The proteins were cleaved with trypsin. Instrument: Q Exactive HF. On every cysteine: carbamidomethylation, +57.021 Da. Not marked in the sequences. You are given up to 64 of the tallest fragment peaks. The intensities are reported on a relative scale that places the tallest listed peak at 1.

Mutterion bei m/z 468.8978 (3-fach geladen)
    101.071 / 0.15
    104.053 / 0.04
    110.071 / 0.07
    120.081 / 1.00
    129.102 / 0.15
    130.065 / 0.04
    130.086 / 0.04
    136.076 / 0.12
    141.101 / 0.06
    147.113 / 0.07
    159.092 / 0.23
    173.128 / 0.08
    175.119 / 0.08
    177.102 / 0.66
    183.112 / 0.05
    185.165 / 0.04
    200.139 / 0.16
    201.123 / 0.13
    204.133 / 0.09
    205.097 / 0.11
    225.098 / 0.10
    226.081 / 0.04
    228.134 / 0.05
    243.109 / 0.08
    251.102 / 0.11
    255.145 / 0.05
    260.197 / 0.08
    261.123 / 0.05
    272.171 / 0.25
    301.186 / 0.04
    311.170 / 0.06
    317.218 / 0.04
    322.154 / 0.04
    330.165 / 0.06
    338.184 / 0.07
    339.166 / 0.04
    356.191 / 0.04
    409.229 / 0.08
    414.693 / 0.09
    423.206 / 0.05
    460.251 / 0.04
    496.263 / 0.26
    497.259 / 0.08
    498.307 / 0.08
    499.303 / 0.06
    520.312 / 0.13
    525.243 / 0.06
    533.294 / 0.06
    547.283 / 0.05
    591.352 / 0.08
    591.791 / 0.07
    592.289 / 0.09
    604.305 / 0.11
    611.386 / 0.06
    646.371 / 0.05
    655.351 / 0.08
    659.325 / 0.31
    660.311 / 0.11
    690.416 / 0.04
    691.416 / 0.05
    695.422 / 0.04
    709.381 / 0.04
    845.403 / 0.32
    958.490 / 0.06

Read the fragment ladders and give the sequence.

With m/z 468.8978 and charge 3+, the precursor has a neutral mass of 1403.672 Da.

y ladder as read from the C-terminus, with water plus a proton (19.018) as the base:
y1 175.119: +156.101 = R
y2 272.171: +97.052 = P
y3 409.229: +137.058 = H
y4 496.263: +87.034 = S
y5 659.325: +163.062 = Y
y6 845.403: +186.078 = W
y7 958.490: +113.087 = L/I
Beyond the last y ion, up to the whole peptide (MH+): 446.19 = an unread stretch

These singly charged ions give only part of the sequence: [446.19]LWYSHPR. Leu and Ile weigh the same, so both are written L.

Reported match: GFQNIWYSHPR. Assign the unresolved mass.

Gap 446.19 -> GFQN (446.191)
The peptide's calculated mass is 1403.673 Da.

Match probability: 0.99
Annotation:
101.071 → immonium Q
110.071 → immonium H
120.081 → immonium F
136.076 → immonium Y
159.092 → immonium W
175.119 → y1
177.102 → a2
200.139 → NI-CO internal
205.097 → b2
225.098 → SH internal
228.134 → NI internal
243.109 → QN internal
251.102 → YS internal
255.145 → y2-NH3
272.171 → y2
330.165 → y5^2
356.191 → QNI internal
409.229 → y3
414.693 → y6-NH3^2
423.206 → y6^2
496.263 → y4
591.791 → y9-H2O^2
592.289 → y9-NH3^2
659.325 → y5
845.403 → y6
958.490 → y7